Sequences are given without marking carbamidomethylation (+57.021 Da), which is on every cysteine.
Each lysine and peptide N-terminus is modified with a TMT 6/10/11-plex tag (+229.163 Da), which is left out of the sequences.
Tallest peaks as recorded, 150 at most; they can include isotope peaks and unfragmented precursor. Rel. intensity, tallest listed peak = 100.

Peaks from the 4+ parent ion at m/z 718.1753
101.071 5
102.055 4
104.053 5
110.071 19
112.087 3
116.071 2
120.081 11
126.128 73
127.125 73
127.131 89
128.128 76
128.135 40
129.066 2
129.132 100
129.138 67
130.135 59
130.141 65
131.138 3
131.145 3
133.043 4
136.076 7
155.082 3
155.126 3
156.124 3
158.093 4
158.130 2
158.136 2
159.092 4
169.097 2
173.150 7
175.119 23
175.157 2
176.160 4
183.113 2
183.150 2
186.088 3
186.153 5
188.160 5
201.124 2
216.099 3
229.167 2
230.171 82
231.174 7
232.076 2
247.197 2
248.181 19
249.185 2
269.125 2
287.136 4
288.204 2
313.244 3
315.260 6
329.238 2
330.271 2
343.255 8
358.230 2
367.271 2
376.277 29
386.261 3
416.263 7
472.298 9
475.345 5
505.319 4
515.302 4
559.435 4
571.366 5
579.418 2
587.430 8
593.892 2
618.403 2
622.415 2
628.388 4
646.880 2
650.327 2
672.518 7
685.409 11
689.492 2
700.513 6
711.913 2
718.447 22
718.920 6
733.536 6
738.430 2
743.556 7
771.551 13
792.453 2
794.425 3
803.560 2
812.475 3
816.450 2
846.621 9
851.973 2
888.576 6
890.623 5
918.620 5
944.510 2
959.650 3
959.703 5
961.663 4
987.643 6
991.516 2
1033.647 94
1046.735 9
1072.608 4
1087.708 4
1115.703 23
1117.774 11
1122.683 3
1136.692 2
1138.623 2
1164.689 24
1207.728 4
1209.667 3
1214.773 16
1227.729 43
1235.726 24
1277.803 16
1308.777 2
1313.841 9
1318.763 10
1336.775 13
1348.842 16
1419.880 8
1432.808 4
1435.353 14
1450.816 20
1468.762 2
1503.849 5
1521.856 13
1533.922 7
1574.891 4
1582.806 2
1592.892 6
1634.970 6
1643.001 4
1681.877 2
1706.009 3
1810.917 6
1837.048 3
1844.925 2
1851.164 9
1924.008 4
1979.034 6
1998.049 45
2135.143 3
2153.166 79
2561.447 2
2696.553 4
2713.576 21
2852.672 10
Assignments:
376.277: y(1)
733.536: y(2)
367.271: y(2)(2+)
846.621: y(3)
959.703: y(4)
1046.735: y(5)
1117.774: y(6)
1277.803: y(7)
1348.842: y(8)
1419.880: y(9)
1533.922: y(10)
1634.970: y(11)
1706.009: y(12)
1837.048: y(13)
587.430: b(1)
700.513: b(2)
771.551: b(3)
918.620: b(4)
1033.647: b(5)
1164.689: b(6)
1235.726: b(7)
1336.775: b(8)
1450.816: b(9)
1521.856: b(10)
1592.892: b(11)
2153.166: y(16)-NH3
1318.763: b(8)-H2O
1432.808: b(9)-H2O
1503.849: b(10)-H2O
1574.891: b(11)-H2O
559.435: a(1)
672.518: a(2)
743.556: a(3)
890.623: a(4)
1136.692: a(6)
1207.728: a(7)
1308.777: a(8)
1435.353: precursor(2+)
158.093: int NA-CO
183.113: int SL-H2O
186.088: int NA
201.124: int SL
216.099: int TN
232.076: int AC
269.125: int ATN-H2O
287.136: int ATN
104.053: imm. M
120.081: imm. F
133.043: imm. C(cam)
230.171: whole tag
126.128: reporter ion
127.125: reporter ion
127.131: reporter ion
128.128: reporter ion
128.135: reporter ion
129.132: reporter ion
129.138: reporter ion
130.135: reporter ion
130.141: reporter ion
131.138: reporter ion
131.145: reporter ion
231.174: whole tag+i
Top candidate: KLAFDMATNAACASLLKK
Certainty: 0.99
Modified residues: only the fixed ones
Error: -0.7 ppm
Explained intensity: 71%
Protein match: Osteoclast-stimulating factor 1 (OSTF1, Q92882)
Protein positions: 174-191
Species: Homo sapiens

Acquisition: Source organism: Homo sapiens. Digest: trypsin. MS used: Q Exactive HF-X. The peak lists were processed by MaxQuant, which moves fragments of known charge to their 1+ m/z.